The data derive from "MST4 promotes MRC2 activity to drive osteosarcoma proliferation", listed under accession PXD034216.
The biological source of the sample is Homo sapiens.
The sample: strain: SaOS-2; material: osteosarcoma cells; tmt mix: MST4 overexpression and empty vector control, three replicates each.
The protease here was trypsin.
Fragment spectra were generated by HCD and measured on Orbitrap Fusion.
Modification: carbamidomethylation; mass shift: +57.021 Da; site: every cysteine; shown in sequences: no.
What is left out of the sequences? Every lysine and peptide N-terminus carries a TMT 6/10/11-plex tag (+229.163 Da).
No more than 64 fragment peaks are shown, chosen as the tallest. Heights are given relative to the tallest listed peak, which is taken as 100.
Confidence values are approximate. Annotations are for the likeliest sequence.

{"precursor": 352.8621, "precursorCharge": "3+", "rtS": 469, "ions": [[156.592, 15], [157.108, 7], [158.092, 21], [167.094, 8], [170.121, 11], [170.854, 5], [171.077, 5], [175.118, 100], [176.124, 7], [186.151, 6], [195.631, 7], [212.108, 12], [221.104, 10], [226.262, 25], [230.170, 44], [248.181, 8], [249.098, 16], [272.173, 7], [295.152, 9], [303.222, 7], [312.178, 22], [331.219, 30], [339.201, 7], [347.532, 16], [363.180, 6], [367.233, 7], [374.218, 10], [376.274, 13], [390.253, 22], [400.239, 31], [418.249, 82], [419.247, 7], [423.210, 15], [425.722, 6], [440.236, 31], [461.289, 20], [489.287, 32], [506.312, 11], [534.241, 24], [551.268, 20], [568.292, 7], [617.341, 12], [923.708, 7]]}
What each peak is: 175.118 y1 +R; 312.178 y2 +H; 156.592 y2^2; 440.236 y3 +Q; 568.292 y4 +Q; 331.219 b1 +T; 418.249 b2 +S; 489.287 b3 +A; 617.341 b4 +Q; 157.108 y1-H2O; 158.092 y1-NH3; 295.152 y2-NH3; 423.210 y3-NH3; 212.108 y3-NH3^2; 551.268 y4-NH3; 400.239 b2-H2O; 303.222 a1; 390.253 a2; 461.289 a3; 230.170 intact tag; 176.124 y1 13C
Candidate: TSAQQHR (firm, 99%)
Calculated monoisotopic mass: 1055.5675 Da
Share of listed intensity explained: 71%
Cleavages seen: 6 of 6
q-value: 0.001
Source protein: EH domain-binding protein 1-like protein 1 (EHBP1L1, Q8N3D4)
Organism: Homo sapiens
Precursor neutral mass: 1055.564 Da